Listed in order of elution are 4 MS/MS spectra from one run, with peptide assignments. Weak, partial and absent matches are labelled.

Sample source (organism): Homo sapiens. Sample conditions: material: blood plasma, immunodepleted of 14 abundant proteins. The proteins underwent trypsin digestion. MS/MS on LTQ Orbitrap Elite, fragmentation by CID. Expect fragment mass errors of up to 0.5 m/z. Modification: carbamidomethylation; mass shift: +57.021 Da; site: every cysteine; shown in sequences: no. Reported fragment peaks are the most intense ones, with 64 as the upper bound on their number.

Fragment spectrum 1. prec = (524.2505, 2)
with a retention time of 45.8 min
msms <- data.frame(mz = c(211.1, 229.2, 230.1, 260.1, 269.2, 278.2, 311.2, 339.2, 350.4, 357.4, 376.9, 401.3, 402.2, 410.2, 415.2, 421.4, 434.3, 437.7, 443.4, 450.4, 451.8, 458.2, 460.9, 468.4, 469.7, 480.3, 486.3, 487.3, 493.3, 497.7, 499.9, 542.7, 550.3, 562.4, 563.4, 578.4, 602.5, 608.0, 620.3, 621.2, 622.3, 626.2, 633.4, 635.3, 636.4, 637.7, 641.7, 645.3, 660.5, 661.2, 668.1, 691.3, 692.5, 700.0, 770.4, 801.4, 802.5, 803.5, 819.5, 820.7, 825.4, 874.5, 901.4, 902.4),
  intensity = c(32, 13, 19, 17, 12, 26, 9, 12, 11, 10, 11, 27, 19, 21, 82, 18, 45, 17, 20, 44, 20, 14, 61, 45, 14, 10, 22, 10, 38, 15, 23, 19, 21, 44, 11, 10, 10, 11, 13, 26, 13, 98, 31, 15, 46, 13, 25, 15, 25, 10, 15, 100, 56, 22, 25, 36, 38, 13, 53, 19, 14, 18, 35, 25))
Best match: [+27.9949]-VTQEFHMK (highly likely)
Molecular formula: C46H70N12O14S; Theoretical neutral mass: 1046.4855 Da; Precursor error: +0.9 ppm; Stretches of unproven order: none
Ion assignments:
ion	m/z
b2-H2O	211.1
b2	229.2
y2	278.2
b3-H2O	339.2
y6++	410.2
y3	415.2
y7++	460.9
b4	486.3
b4 iso1	487.3
y4	562.4
y4 iso1	563.4
b5	633.4
y5	691.3
y5 iso1	692.5
b6	770.4
y6	819.5
b7	901.4
b7 iso1	902.4

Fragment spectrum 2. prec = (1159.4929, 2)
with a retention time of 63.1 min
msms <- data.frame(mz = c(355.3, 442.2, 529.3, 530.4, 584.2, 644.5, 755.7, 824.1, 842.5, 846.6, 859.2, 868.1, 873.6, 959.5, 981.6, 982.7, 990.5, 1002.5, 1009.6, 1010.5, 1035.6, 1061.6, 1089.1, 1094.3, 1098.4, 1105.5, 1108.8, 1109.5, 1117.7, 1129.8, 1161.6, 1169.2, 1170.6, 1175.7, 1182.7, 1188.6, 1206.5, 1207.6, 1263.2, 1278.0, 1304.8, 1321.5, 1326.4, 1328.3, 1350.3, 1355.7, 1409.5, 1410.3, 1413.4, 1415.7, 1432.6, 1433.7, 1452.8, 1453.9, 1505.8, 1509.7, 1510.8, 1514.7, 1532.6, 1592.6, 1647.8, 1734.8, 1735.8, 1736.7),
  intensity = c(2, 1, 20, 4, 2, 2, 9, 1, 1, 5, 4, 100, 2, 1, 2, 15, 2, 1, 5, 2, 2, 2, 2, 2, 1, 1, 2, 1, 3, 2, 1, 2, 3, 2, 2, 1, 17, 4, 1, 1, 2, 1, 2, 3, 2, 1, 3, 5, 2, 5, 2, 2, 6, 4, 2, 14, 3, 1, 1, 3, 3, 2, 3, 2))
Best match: [+27.9949]-NPDNDPQGPWCYTTDPEKR (highly likely)
Molecular formula: C98H140N28O36S; Theoretical neutral mass: 2316.9706 Da; Precursor error: +0.3 ppm; Stretches of unproven order: N1-D3, N4-D5, P6-Q7, P9-C11, T13-D15, P16-R19
Ion assignments:
ion	m/z
y4	529.3
y4 iso1	530.4
b5	584.2
y12++	755.7
y7	846.6
y14++	868.1
y16++	982.7
y8	1009.6
y8 iso1	1010.5
y11	1452.8
y11 iso1	1453.9
y12	1509.7
y12 iso1	1510.8
y14	1734.8

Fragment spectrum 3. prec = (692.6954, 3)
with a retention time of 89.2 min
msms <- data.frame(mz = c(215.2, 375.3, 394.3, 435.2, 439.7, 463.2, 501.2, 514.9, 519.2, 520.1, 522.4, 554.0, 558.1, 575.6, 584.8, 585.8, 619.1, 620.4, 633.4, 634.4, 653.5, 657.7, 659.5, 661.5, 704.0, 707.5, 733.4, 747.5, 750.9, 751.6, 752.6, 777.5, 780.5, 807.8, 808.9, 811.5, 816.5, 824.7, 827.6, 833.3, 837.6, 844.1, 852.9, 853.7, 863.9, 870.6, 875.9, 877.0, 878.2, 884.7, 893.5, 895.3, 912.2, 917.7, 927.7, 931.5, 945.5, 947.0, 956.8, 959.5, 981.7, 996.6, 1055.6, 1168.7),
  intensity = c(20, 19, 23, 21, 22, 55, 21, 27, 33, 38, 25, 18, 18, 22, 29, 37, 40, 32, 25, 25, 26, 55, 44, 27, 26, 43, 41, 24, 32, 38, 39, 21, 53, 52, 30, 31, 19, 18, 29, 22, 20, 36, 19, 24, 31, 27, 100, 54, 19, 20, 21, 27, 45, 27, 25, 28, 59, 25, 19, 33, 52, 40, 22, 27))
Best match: [+27.9949]-EPAHLMSLFGGKPM[+15.9949]IIYK (less likely)
Ion assignments:
ion	m/z
b4	463.2
y13+++	501.2
b11++ or y15+++	584.8
y10++	585.8
b6	707.5
y13++	750.9
y6	780.5
y14++	807.8
b15++	827.6
y15++	875.9
b11	1168.7

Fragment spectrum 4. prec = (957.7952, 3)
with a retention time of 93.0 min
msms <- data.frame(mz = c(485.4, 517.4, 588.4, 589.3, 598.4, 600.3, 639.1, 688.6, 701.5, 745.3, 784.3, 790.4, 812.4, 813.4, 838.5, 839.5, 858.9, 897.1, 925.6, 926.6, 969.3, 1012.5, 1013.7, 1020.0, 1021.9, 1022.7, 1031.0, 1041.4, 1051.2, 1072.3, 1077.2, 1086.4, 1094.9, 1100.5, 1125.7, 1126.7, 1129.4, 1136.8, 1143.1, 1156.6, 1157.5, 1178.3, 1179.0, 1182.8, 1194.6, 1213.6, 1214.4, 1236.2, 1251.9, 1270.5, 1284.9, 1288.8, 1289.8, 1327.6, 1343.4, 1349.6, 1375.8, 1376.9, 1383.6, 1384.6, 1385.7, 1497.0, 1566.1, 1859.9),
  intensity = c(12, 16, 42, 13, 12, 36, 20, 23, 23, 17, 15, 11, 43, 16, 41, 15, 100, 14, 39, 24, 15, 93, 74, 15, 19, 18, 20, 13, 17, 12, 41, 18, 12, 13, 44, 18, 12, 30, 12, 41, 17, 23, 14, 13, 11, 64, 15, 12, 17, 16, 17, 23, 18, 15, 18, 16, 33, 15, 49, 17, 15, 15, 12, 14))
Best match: [+27.9949]-NWRDPDQTDGLGLSYLSSHIANVER (highly likely)
Molecular formula: C123H187N37O43; Theoretical neutral mass: 2870.3583 Da; Precursor error: +1.9 ppm; Stretches of unproven order: N1-R3, P5-D6, Q7-T8, L11-G12, N22-V23
Ion assignments:
ion	m/z
b3	485.4
y4	517.4
y5	588.4
y5 iso1	589.3
b4	600.3
y12++	688.6
y6	701.5
y13++	745.3
b6	812.4
b6 iso1	813.4
y7	838.5
y7 iso1	839.5
y16++	858.9
y8	925.6
y8 iso1	926.6
y9	1012.5
y9 iso1	1013.7
b8	1041.4
b19-H2O++	1077.2
b19++	1086.4
y10	1125.7
y10 iso1	1126.7
y21++	1136.8
b9	1156.6
b9 iso1	1157.5
b21++	1178.3
y22++	1194.6
b10	1213.6
b23++	1284.9
y11	1288.8
y11 iso1	1289.8
b24++	1349.6
y12	1375.8
y12 iso1	1376.9
b12	1383.6
b12 iso1	1384.6
b16	1859.9